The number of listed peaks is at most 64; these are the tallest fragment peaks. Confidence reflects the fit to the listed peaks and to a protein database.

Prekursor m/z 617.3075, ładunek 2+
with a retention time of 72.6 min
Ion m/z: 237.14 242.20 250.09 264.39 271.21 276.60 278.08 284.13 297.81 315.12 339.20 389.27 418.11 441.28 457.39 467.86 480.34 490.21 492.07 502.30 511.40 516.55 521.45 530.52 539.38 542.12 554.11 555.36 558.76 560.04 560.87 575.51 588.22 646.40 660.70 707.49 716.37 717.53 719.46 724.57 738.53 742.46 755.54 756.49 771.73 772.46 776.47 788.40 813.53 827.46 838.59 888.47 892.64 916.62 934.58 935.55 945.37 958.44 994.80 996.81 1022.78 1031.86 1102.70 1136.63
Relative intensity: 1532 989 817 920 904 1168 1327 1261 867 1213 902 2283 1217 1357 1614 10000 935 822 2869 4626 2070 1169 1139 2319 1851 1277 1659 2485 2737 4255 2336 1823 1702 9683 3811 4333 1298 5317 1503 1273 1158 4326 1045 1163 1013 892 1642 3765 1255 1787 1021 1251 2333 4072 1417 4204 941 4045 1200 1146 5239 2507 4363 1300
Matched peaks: 389.27 = y3+ | 575.51 = y4+ | 646.40 = y5+ | 717.53 = y6+ | 788.40 = y7+ | 916.62 = y8+ | 516.55 = y9++ | 1102.70 = y10+ | 588.22 = b6+ | 958.44 = b9+ | 827.46 = b8-H2O+
Sequences that fit:
#1 MADQAAAWLTR: 99%
Modifications: none; Molecular formula: C53H84N16O16S; Theoretical neutral mass: 1232.5972 Da; Precursor error: +2.6 ppm; Bonds covered: 9 of 10; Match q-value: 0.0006; Precursor neutral mass: 1232.600 Da; Termini: one end was not made by the enzyme; Order taken from the database: T10-R11

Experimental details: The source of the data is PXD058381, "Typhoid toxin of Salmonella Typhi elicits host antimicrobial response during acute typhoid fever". Sample source (organism): Homo sapiens. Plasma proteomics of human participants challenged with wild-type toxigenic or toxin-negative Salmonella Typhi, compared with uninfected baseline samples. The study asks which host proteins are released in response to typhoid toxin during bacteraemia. Experimental condition: material: blood plasma, immunodepleted of 14 abundant proteins. Digestion enzyme: trypsin. Acquisition details: instrument LTQ Orbitrap Elite, fragmentation CID. Fragments were measured at unit resolution, so match them within 0.5 m/z.